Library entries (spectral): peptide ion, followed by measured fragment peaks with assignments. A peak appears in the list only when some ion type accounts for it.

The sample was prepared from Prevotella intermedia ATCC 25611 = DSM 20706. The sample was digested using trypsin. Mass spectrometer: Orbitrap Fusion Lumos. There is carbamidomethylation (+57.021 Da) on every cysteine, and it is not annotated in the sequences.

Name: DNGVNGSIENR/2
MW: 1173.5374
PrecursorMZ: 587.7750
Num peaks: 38
86.096 2 imm L/I
88.039 3 a1
129.102 14 internal-GV-CO
157.097 2 internal-GV
158.091 1 y1-NH3
172.072 1 internal-NG
175.119 5 y1
202.082 3 a2
212.067 3 b2-H2O
213.051 3 b2-NH3
230.077 25 b2
269.088 7 b3-H2O
270.072 4 b3-NH3
271.140 2 internal-NGV
272.135 2 y2-NH3
287.099 44 b3
289.162 11 y2
358.172 7 a4
368.156 2 b4-H2O
369.138 1 b4-NH3
386.166 3 b4
400.193 1 y3-H2O
401.176 2 y3-NH3
418.204 13 y3
483.183 2 b5-NH3
531.289 11 y4
540.204 2 b6-NH3
578.770 3 prec-H2O(2+)
618.320 13 y5
657.331 2 y6-H2O
675.341 35 y6
771.372 4 y7-H2O
772.359 16 y7-NH3
789.384 100 y7
886.397 6 b9
888.453 11 y8
928.452 3 y9-NH3
945.474 18 y9
Confidence in the match: 99%

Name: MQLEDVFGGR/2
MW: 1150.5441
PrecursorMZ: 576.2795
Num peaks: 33
86.096 7 imm L/I
101.071 2 imm Q
102.055 2 imm E
104.052 35 imm M
120.080 2 imm F
175.119 4 y1
214.155 3 internal-QL-CO
215.139 2 internal-LE-CO
225.123 2 internal-LE-H2O
232.111 2 a2
242.150 3 internal-QL
243.080 13 b2-NH3
243.134 2 internal-LE
245.077 1 internal-ED
260.106 51 b2
289.162 8 y3
356.164 1 b3-NH3
358.161 2 internal-LED
373.190 7 b3
419.204 2 y4-NH3
436.230 17 y4
501.754 11 y9-H2O(2+)
535.299 22 y5
567.765 1 prec-NH3(2+)
650.325 26 y6
761.356 4 y7-H2O
779.368 47 y7
874.445 1 y8-H2O
875.433 2 y8-NH3
892.451 100 y8
1002.499 2 y9-H2O
1003.484 16 y9-NH3
1020.510 7 y9
Confidence in the match: 99%

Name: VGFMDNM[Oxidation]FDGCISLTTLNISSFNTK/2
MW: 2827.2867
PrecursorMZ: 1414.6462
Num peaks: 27
120.080 28 imm F
147.113 7 y1
228.134 16 internal-LN
248.161 14 y2
304.165 27 b3
329.181 11 internal-TLN
362.203 32 y3
509.271 24 y4
532.218 13 b5-H2O
596.304 59 y5
647.248 15 b6-NH3
683.335 100 y6
747.316 12 b7-CH4SO
794.285 25 b7-NH3
796.419 51 y7
893.438 17 y8-NH3
910.461 65 y8
1009.409 11 b9-CH4SO
1023.548 36 y9
1073.402 16 b9
1124.594 46 y10
1207.627 14 y11-H2O
1225.641 72 y11
1338.726 21 y12
1425.758 85 y13
1538.846 16 y14
1755.888 19 y16
Confidence in the match: 98%

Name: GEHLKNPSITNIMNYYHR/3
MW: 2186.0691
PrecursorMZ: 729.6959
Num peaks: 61
110.071 11 imm H
136.075 6 imm Y
159.076 3 a2
175.118 16 y1
185.091 4 internal-PS
200.138 4 internal-NI-CO
201.123 2 internal-SI
216.098 10 internal-TN
228.133 2 internal-NI
246.089 3 internal-MN
273.133 4 internal-YH-CO
295.150 3 y2-NH3
301.129 5 internal-YH
306.120 9 b3-H2O
312.177 10 y2
324.130 29 b3
329.181 5 internal-ITN
409.218 4 a4
423.216 13 b8-H2O(2+)
423.711 6 b8-NH3(2+)
432.221 14 b8(2+)
437.213 13 b4
442.198 3 y6(2+)
475.240 17 y3
479.759 5 b9-H2O(2+)
488.763 7 b9(2+)
513.265 3 internal-PSITN
530.278 5 b10-H2O(2+)
539.287 9 b10(2+)
565.307 8 b5
587.303 8 b11-H2O(2+)
587.798 11 b11-NH3(2+)
596.308 24 b11(2+)
606.284 4 y9(2+)
638.304 20 y4
652.851 5 b12(2+)
661.341 8 b6-H2O
667.676 3 y16(3+)
679.351 11 b6
724.022 4 prec-NH3(3+)
735.318 4 y5-NH3
752.346 56 y5
754.870 4 y12(2+)
755.371 6 y12(2+)+i
845.427 8 b8-H2O
863.432 7 b8
866.359 5 y6-NH3
875.936 4 y14(2+)
883.386 100 y6
958.506 5 b9-H2O
976.520 11 b9
979.448 4 y7-NH3
996.470 19 y7
1077.561 4 b10
1093.480 5 y8-NH3
1110.511 30 y8
1191.605 10 b11
1194.537 6 y9-NH3
1211.559 41 y9
1324.646 5 y10
1325.641 8 y10+i
Confidence in the match: 99%